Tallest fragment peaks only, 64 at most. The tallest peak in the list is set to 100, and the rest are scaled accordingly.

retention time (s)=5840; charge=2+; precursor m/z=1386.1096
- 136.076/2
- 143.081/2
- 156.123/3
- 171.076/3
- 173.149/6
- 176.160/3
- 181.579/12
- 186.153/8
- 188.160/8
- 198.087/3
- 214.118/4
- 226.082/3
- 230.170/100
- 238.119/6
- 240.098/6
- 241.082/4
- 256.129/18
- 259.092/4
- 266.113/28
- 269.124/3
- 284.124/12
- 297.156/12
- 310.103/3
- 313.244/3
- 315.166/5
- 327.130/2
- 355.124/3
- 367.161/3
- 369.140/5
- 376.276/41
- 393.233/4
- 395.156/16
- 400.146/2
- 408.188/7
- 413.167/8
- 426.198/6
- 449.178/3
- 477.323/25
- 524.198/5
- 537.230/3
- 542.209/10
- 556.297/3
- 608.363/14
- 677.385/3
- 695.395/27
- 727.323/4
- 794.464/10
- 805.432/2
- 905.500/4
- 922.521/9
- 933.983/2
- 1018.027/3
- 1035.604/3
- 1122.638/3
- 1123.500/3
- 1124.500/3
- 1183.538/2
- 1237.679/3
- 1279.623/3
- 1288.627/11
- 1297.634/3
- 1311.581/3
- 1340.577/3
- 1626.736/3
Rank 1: [Acetyl]-AST[Phospho]EEVSQERS[Phospho]ENSIQVSMTK[TMT6plex] (very low) / [Acetyl]-AS[Phospho]TEEVSQERS[Phospho]ENSIQVSMTK[TMT6plex] (very low) / [Acetyl]-AST[Phospho]EEVS[Phospho]QERSENSIQVSMTK[TMT6plex] (very low) / [Acetyl]-AS[Phospho]TEEVS[Phospho]QERSENSIQVSMTK[TMT6plex] (very low)
Organism: Plasmodium falciparum; Measured neutral mass: 2770.205 Da
Ions assigned for the leading candidate:
230.170 → cleaved tag
376.276 → y1+
695.395 → y4+
477.323 → y2+
608.363 → y3+
297.156 → int VSQ-H2O
284.124 → b3-H3PO4+
794.464 → y5+
542.209 → b5-H3PO4+
922.521 → y6+
413.167 → b4-H3PO4+
315.166 → int VSQ
905.500 → y6-NH3+
677.385 → y4-H2O+
1035.604 → y7+
1122.638 → y8+

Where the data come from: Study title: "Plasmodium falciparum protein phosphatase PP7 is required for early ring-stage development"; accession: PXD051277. The sample under study is from Plasmodium falciparum 3D7. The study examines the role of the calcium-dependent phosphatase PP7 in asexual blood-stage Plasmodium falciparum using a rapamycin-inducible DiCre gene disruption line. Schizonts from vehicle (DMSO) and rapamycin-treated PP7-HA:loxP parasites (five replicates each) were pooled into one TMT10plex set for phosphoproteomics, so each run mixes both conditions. Proteins were digested with trypsin. The fragmentation method was HCD, and the measurements were made on Orbitrap Eclipse.